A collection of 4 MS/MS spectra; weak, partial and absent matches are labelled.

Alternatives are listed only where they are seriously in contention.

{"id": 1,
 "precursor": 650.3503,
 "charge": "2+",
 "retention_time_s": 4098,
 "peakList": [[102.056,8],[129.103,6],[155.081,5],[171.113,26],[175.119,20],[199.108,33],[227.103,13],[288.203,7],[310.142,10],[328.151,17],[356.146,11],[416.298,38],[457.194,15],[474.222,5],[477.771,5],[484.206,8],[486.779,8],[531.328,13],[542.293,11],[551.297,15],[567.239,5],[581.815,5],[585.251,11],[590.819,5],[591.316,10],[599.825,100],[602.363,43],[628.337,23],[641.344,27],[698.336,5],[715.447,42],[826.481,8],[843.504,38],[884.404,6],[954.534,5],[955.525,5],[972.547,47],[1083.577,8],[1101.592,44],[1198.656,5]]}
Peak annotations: 175.119 -> y1, 288.203 -> y2, 416.298 -> y3, 531.328 -> y4, 602.363 -> y5, 715.447 -> y6, 843.504 -> y7, 972.547 -> y8, 486.779 -> y8^2, 1101.592 -> y9, 551.297 -> y9^2, 599.825 -> y10^2, 199.108 -> b2, 328.151 -> b3, 457.194 -> b4, 585.251 -> b5, 698.336 -> b6, 884.404 -> b8, 826.481 -> y7-NH3, 954.534 -> y8-H2O, 955.525 -> y8-NH3, 477.771 -> y8-H2O^2, 1083.577 -> y9-H2O, 542.293 -> y9-H2O^2, 590.819 -> y10-H2O^2, 591.316 -> y10-NH3^2, 310.142 -> b3-H2O, 567.239 -> b5-H2O, 171.113 -> a2, 641.344 -> parent-H2O^2, 227.103 -> internal PE, 356.146 -> internal PEE, 484.206 -> internal PEEQ, 102.056 -> immonium E
Rank 1: TPEEQLADKLR (confidence 99%)
Elemental formula: C55H94N16O20; Calculated mass: 1298.6830 Da; Bonds covered: 10 of 10; Precursor neutral mass: 1298.686 Da; Cleavage: one end was not made by the enzyme; Residues whose order the peaks leave open: none

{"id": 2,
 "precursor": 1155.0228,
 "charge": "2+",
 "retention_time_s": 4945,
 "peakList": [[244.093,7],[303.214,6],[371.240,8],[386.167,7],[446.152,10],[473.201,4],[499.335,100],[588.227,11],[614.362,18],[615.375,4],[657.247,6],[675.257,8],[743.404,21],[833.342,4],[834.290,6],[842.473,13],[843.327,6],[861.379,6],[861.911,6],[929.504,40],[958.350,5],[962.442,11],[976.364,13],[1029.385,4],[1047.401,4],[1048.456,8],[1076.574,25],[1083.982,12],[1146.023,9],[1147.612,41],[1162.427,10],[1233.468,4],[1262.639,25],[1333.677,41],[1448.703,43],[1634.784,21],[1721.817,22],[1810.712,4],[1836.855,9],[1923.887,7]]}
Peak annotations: 303.214 -> y2, 499.335 -> y4, 614.362 -> y5, 743.404 -> y6, 842.473 -> y7, 929.504 -> y8, 1076.574 -> y9, 1147.612 -> y10, 1262.639 -> y11, 1333.677 -> y12, 1448.703 -> y13, 1634.784 -> y14, 1721.817 -> y15, 1836.855 -> y16, 1923.887 -> y17, 962.442 -> y17^2, 1048.456 -> y19^2, 1083.982 -> y20^2, 386.167 -> b5, 473.201 -> b6, 588.227 -> b7, 675.257 -> b8, 976.364 -> b10, 1047.401 -> b11, 1162.427 -> b12, 1233.468 -> b13, 1810.712 -> b18, 657.247 -> b8-H2O, 843.327 -> b9-H2O, 958.350 -> b10-H2O, 1029.385 -> b11-H2O, 1146.023 -> parent-H2O^2, 244.093 -> internal AGD
Rank 1: AAAGDSDSWDADAFSVEDPVRK (confidence 99%)
Elemental formula: C98H145N27O38; Calculated mass: 2308.0244 Da; Bonds covered: 17 of 21; Precursor neutral mass: 2308.031 Da; Cleavage: one end was not made by the enzyme; Residues whose order the peaks leave open: G4-D5, P19-V20, R21-K22

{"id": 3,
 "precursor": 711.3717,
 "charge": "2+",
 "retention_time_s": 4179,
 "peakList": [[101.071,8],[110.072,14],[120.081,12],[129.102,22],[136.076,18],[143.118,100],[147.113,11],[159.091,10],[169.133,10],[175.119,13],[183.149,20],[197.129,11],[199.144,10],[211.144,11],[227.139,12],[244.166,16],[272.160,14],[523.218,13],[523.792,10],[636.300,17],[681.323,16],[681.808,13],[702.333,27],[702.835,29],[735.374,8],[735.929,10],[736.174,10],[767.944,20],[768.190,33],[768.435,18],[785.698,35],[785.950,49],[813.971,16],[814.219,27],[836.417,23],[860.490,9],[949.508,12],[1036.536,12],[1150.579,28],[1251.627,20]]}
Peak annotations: 147.113 -> y1, 523.218 -> y4, 636.300 -> y5, 735.374 -> y6, 836.417 -> y7, 949.508 -> y8, 1036.536 -> y9, 1150.579 -> y10, 1251.627 -> y11, 272.160 -> b2, 129.102 -> y1-H2O, 143.118 -> a1, 244.166 -> a2
Rank 1: [+57.0215]-ITNSLTVLC[+57.0215]SEK (confidence 80%)
Precursor neutral mass: 1420.729 Da

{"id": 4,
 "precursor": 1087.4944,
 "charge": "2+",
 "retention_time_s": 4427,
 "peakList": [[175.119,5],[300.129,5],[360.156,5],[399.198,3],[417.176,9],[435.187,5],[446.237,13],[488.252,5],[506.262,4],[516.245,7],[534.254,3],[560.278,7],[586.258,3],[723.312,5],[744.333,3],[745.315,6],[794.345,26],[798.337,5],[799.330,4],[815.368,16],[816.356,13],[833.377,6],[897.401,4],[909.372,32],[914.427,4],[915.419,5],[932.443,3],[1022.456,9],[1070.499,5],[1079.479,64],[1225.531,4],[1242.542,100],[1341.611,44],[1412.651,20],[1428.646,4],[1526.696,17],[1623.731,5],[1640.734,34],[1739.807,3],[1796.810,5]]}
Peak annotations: 175.119 -> y1, 446.237 -> y4, 560.278 -> y5, 723.312 -> y6, 794.345 -> y7, 909.372 -> y8, 1022.456 -> y9, 1079.479 -> y10, 1242.542 -> y11, 1341.611 -> y12, 1412.651 -> y13, 1526.696 -> y14, 1640.734 -> y15, 1739.807 -> y16, 1796.810 -> y17, 435.187 -> b4, 534.254 -> b5, 833.377 -> b8, 932.443 -> b9, 360.156 -> b3-H2O, 417.176 -> b4-H2O, 516.245 -> b5-H2O, 744.333 -> b7-H2O, 745.315 -> b7-NH3, 815.368 -> b8-H2O, 816.356 -> b8-NH3, 914.427 -> b9-H2O, 915.419 -> b9-NH3, 506.262 -> a5, 300.129 -> internal NNA, 399.198 -> internal VNNA
Rank 1: ETFGVNNAVYGIDAM[+31.9898]NPSSR (confidence 90%)
Elemental formula: C91H140N26O34S; Calculated mass: 2172.9746 Da; Bonds covered: 15 of 19; Precursor neutral mass: 2172.974 Da; Residues whose order the peaks leave open: E1-F3, P17-S19

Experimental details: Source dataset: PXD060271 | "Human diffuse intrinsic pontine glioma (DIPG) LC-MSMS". The sample analysed here came from Homo sapiens. The study examines how H3.3K27M oncohistones drive CREB5/ID1 expression to sustain stem-like states in diffuse intrinsic pontine glioma (DIPG) cells, and how CREB5 works with the chromatin remodeler BRG1. This dataset is an anti-Flag immunoprecipitation mass spectrometry experiment in DIPG cells, comparing a Flag-tagged bait with an empty vector control. Cleaved with trypsin. Fragmentation: HCD; instrument: Q Exactive HF.